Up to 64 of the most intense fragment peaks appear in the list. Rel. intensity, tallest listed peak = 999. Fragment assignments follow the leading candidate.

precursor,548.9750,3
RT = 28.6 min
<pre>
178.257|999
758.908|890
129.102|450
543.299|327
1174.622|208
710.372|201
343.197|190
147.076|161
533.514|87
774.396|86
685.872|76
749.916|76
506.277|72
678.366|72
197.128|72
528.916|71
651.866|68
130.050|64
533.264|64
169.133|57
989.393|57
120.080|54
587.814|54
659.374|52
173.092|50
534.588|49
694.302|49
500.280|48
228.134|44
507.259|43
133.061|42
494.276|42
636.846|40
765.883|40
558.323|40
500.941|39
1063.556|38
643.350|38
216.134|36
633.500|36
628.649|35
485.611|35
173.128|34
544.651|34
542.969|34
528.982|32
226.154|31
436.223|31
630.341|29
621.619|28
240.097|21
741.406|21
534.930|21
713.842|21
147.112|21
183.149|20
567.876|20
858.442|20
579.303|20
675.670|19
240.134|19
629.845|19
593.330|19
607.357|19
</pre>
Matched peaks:
- immonium F, 120.080
- y1-NH3, 130.050
- y1, 147.076
- int. PV-CO, 169.133
- int. PV, 197.128
- int. SK, 216.134
- b2, 226.154
- y2-H2O, 228.134
- y3, 343.197
- y8-H2O²⁺, 436.223
- y13³⁺, 506.277
- prec-H2O³⁺, 542.969
- prec-NH3³⁺, 543.299
- y5, 558.323
- b10-NH3²⁺, 579.303
- b10²⁺, 587.814
- y11²⁺, 636.846
- b11-NH3²⁺, 643.350
- b11²⁺, 651.866
- y6, 659.374
- y12²⁺, 710.372
- b13-NH3²⁺, 741.406
- b13²⁺, 749.916
- y13²⁺, 758.908
- b10, 1174.622
Top candidate: KPFRINETTSKPVQ (confidence 0.99)
PTMs: none | Formula: C73H121N21O22 | Bond coverage: 8 of 13 | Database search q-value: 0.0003 | Protein match: Serpin B10 (SERPINB10, P48595) | Location: 205-218 | Order taken from the database: R4-T8, P12-V13

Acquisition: The specimen is from Homo sapiens. Conditions of this sample: material: brain tumor tissue; clinical group: medulloblastoma; extract: HLA class II immunoprecipitation (Tü39 and L243). Protease digestion: not performed. Instrument = Orbitrap Fusion Lumos; fragmentation = HCD.